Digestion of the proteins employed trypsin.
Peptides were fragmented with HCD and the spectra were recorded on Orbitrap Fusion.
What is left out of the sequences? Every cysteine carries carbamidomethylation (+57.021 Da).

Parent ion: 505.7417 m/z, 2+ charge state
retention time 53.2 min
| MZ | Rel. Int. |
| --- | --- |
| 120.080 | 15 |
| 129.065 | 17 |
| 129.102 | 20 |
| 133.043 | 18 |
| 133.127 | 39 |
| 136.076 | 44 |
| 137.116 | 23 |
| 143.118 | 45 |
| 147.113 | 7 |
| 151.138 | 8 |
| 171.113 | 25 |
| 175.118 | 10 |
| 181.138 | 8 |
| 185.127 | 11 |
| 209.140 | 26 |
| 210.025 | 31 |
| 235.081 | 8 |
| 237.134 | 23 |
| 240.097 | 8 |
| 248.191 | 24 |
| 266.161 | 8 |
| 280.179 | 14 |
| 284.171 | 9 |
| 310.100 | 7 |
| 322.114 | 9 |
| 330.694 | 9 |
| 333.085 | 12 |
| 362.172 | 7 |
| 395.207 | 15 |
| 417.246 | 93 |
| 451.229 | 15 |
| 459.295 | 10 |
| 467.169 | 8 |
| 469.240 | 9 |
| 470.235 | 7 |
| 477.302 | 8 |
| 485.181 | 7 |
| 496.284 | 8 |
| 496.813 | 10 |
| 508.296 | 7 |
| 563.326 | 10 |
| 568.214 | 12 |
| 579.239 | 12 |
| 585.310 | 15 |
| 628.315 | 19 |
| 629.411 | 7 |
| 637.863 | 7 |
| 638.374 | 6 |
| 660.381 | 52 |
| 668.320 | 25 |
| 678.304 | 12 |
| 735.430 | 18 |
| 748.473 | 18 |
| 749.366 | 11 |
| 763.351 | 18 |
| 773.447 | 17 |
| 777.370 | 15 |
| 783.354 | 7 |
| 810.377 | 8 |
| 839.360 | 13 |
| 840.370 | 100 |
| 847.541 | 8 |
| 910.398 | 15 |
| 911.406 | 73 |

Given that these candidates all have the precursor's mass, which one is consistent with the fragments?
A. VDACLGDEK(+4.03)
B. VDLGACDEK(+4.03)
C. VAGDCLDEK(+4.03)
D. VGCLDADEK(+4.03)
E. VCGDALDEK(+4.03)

C. Tally of matched b and y ions: 4 for A, 4 for B, 9 for C, 4 for D and 5 for E.

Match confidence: 0.99
Ions assigned:
m/z 840.370: y7+
m/z 911.406: y8+
m/z 143.118: a2+
m/z 133.127: y1-H2O+
m/z 171.113: b2+
m/z 668.320: y5+
m/z 133.043: C(cam) immonium
m/z 395.207: y3+
m/z 280.179: y2+
m/z 333.085: internal GDC
m/z 151.138: y1+
m/z 508.296: y4+
m/z 783.354: y6+
m/z 485.181: b5-H2O+